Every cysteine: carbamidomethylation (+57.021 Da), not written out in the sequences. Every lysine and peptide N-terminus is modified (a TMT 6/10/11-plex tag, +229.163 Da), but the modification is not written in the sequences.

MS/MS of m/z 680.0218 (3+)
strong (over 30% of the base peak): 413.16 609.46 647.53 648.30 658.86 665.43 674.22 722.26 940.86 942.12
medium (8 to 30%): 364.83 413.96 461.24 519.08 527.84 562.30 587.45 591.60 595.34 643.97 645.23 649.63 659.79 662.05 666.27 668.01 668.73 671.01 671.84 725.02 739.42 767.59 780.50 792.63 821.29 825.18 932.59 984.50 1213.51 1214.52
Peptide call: VRPQDAGTYVCTATNR (high, 90%)
Theoretical neutral mass: 2037.0265 Da; Intensity explained: 45%; Bond coverage: 8 of 15; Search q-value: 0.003; Protein match: Basement membrane-specific heparan sulfate proteoglycan core protein (HSPG2, P98160); Location: 3631-3646; Neutral mass: 2037.044 Da; Termini: one end was not made by the enzyme; Order taken from the database: V1-D5, A6-T8, T14-N15
Annotation: 461.24 (y4), 562.30 (y5), 722.26 (y6), 821.29 (y7), 984.50 (y8), 1213.51 (y11), 413.16 (b5 2+), 527.84 (b8 2+), 609.46 (b9 2+), 658.86 (b10 2+), 825.18 (b13 2+), 932.59 (b15 2+), 780.50 (b12-H2O 2+), 674.22 (precursor-H2O 3+), 1214.52 (y11 M+1)

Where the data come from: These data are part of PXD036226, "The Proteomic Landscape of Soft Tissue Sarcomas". Species sampled: Homo sapiens. Sample details: material: formalin-fixed paraffin-embedded tumour tissue; clinical group: soft tissue sarcoma; mixed: 10 sarcoma patient samples plus pooled reference; fraction: high-pH fraction 05. Proteins were proteolysed with trypsin. Instrument: Orbitrap Fusion Lumos; fragmentation: CID. Low-resolution MS/MS; allow 0.5 m/z on fragment masses.